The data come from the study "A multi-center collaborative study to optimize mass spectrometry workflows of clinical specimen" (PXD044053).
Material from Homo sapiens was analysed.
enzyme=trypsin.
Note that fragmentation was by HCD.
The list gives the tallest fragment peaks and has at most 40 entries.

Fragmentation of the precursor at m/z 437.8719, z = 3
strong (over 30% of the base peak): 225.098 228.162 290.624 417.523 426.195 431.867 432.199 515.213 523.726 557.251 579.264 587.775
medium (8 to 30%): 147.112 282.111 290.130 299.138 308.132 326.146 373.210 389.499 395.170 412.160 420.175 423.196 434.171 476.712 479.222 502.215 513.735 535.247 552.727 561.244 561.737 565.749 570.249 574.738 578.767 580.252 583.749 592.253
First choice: HSTIFENLANK with a calcium ion in place of two protons (+37.947 Da); the site is not settled - strong, 90%
Source protein: Serotransferrin (TF, P02787) | Protein positions: 226-236 | Taxon: Homo sapiens | Measured neutral mass: 1310.594 Da
Annotation:
  147.112 y1
  587.775 y10++
  225.098 b2
  326.146 b3
  434.171 b7++
  578.767 y10-H2O++
  579.264 y10-NH3++
  308.132 b3-H2O
  574.738 b10-NH3++
  431.867 precursor-H2O+++
  432.199 precursor-NH3+++